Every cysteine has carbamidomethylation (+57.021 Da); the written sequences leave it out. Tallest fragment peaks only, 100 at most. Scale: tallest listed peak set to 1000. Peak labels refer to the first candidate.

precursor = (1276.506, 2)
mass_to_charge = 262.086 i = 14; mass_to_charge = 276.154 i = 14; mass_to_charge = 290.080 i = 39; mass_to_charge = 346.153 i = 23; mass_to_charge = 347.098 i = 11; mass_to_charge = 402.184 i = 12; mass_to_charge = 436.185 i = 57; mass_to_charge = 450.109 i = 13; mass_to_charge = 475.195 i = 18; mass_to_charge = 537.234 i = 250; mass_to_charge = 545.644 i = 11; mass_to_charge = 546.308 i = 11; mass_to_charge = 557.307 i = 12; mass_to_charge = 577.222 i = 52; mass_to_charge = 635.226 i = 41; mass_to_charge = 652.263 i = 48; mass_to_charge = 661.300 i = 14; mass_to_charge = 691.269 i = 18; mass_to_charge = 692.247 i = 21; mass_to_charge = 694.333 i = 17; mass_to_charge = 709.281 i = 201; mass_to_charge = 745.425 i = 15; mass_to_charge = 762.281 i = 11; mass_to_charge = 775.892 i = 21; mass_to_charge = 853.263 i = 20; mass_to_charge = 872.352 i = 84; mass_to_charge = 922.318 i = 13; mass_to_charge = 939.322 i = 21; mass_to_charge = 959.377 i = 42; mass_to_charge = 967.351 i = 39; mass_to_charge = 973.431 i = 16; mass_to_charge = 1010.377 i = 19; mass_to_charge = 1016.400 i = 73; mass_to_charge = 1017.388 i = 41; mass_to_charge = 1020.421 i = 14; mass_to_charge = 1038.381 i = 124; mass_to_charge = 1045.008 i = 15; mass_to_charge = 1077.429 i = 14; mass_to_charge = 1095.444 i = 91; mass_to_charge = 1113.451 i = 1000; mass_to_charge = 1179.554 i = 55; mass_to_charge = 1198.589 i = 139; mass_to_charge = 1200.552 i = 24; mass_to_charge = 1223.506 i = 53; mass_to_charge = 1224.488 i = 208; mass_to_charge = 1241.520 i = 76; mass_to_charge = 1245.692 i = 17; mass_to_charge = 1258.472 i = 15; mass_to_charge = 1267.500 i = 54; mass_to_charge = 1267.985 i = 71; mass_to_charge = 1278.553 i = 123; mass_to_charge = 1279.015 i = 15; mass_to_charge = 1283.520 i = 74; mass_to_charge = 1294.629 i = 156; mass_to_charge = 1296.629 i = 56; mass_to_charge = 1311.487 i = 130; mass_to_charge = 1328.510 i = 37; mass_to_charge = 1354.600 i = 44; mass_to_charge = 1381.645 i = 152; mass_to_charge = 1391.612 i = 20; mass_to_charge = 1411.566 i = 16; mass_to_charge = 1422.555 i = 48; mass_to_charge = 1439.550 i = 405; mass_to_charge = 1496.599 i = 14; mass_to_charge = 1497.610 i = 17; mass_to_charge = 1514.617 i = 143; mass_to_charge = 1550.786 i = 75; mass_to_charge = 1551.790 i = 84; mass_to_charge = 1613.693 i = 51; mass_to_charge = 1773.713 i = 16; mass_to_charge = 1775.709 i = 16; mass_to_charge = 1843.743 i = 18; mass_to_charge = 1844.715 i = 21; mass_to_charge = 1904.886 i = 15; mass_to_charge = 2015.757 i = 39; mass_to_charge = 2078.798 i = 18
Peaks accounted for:
y2 +EK	276.154
y3 +C	436.185
y4 +T	537.234
y5 +D	652.263
y6 +G	709.281
y7 +Y	872.352
y8 +S	959.377
y9 +G	1016.400
y10 +P	1113.451
y11 +Q	1241.520
y12 +I	1354.600
y13 +C	1514.617
y14 +V	1613.693
y15 +C	1773.713
b3 +GKC	346.153
b4 +E	475.195
b5 +C	635.226
b6 +G	692.247
b8 +SC	939.322
b9 +V	1038.381
b11 +CI	1311.487
b12 +Q	1439.550
b16	1843.743
b18 +GD	2015.757
y6-H2O	691.269
y10-H2O	1095.444
y11-H2O	1223.506
y11-NH3	1224.488
y13-H2O	1496.599
y13-NH3	1497.610
a12	1411.566
p-H2O²⁺	1267.500
p-NH3²⁺	1267.985
int. TC	262.086
int. CE	290.080
int. CEC	450.109
int. PGSYGD	577.222
ID: GKCECGSCVCIQPGSYGDTCEK [almost certain]
Elemental formula: C99H158N30O39S5; Backbone bonds with an ion: 18 of 21; Protein match: Integrin beta-3 (ITGB3, P05106); Species: Homo sapiens; Order not fixed by the main ion series: G1-C3, E21-K22

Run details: Species: Homo sapiens. The enzyme used for digestion was trypsin. Dissociation method: HCD.